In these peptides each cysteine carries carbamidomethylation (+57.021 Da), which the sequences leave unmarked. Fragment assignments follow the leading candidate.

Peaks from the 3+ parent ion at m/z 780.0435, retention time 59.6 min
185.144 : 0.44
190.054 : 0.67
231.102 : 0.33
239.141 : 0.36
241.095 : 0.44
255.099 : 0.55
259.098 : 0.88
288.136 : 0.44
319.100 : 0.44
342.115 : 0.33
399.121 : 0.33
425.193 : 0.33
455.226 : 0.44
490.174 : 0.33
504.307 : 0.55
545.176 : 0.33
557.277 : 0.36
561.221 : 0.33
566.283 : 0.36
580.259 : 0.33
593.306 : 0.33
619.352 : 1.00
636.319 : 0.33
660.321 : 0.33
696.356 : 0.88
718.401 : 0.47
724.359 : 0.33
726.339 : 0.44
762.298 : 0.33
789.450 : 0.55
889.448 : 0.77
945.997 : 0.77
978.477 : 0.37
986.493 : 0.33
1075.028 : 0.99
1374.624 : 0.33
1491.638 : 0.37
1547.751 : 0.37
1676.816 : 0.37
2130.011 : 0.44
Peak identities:
504.31 y4
619.35 y5 +D
718.40 y6 +V
789.45 y7 +A
696.36 y12²⁺
1676.82 y15 +EGV
889.45 y16²⁺ +T
946.00 y17²⁺ +I
1075.03 y19²⁺ +EE
190.05 b1 +[+42.0106]-M[+15.9949]
319.10 b2 +E
561.22 b4 +EI
255.10 b2-CH4SO
490.17 internal NNM[+15.9949]N
Best hit: [+42.0106]-M[+15.9949]EEITEGVNNM[+15.9949]NLAVDTQKK
Probability: 99%
Chemical formula: C95H160N26O38S2
Theoretical neutral mass: 2337.0828 Da
Matched intensity: 46%
Bond coverage: 10 of 19
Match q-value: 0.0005
Source protein: Alba DNA/RNA-binding protein (IRP5, Q9LP53)
Species: Arabidopsis thaliana
Order not fixed by the main ion series: E6-V8, N9-L13, T17-K20

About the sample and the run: The sample was taken from Arabidopsis thaliana. Proteins were proteolysed with trypsin. Instrument | TripleTOF 5600.